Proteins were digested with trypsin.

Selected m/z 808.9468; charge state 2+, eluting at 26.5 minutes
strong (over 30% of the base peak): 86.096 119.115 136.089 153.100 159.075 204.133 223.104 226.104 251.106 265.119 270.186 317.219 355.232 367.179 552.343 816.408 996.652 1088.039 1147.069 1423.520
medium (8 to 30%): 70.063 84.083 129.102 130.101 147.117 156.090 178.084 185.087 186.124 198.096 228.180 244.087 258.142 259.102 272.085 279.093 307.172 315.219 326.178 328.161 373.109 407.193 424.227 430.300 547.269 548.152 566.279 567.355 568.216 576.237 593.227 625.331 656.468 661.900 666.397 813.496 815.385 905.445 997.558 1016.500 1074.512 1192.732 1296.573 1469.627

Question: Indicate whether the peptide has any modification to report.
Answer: No, there is none to report.

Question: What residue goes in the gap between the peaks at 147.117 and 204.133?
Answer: The separation is 57.016, consistent with glycine (G) at residue mass 57.021.

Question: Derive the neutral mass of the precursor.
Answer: 1615.879 Da, from (m/z − 1.00728) × 2.

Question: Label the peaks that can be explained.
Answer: 147.117 = y1, 204.133 = y2, 317.219 = y3, 430.300 = y4, 656.468 = y6, 996.652 = y9, 279.093 = b2, 1074.512 = b9, 129.102 = y1-H2O, 186.124 = y2-H2O, 1192.732 = y11-NH3, 251.106 = a2, 552.343 = int. PDILL, 70.063 = Imm-P, 84.083 = Imm-K-NH3, 86.096 = Imm-L/I

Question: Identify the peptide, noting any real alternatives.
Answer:
1. DYENVKPDILLLGK: 99%

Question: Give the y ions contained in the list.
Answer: y1, y2, y3, y4, y6 and y9.